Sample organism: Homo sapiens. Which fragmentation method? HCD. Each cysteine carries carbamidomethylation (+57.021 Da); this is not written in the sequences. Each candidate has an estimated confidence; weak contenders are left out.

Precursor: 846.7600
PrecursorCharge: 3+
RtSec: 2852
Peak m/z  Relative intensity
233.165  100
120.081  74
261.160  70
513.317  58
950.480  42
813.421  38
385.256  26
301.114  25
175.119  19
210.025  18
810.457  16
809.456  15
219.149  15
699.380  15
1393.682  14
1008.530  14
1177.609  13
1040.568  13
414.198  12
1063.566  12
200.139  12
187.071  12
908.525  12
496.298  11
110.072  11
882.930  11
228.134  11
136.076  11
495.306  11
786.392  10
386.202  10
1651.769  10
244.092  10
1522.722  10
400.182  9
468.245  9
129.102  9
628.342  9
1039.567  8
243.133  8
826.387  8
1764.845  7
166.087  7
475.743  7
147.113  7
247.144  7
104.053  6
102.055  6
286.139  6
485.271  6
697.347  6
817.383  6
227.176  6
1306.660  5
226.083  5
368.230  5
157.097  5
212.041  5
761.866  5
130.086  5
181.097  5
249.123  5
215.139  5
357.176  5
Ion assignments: {"imm(E)": 102.06, "imm(H)": 110.07, "imm(F)": 120.08, "internal VG-CO": 129.10, "internal VG": 157.10, "y1": 175.12, "internal GE": 187.07, "internal NI-CO": 200.14, "internal LE-CO": 215.14, "internal FV-CO": 219.15, "internal EN-H2O": 226.08, "internal IL": 227.18, "internal NI": 228.13, "a2": 233.17, "internal LE": 243.13, "internal EN": 244.09, "internal FV": 247.14, "b2": 261.16, "internal VGE": 286.14, "internal GEN": 301.11, "internal ENI": 357.18, "y3-NH3": 368.23, "y3": 385.26, "internal VGEN": 400.18, "internal GENI": 414.20, "y8 2+": 475.74, "y4-H2O": 495.31, "y4": 513.32, "y5": 628.34, "y12 2+": 697.35, "y6": 699.38, "y13 2+": 761.87, "y7": 813.42, "y14-H2O 2+": 817.38, "y14 2+": 826.39, "y15 2+": 882.93, "y8": 950.48, "y9": 1063.57, "y10": 1177.61, "y11": 1306.66, "y12": 1393.68, "y13": 1522.72, "y14": 1651.77, "y15": 1764.85}
Sequences that fit:
#1 IFVGENILEESENLHNADQPLR with an M+1 precursor (fairly confident, 85%)
Modified residues: none | Calculated mass: 2536.2558 Da | Precursor neutral mass: 2537.258 Da (M+1 peak)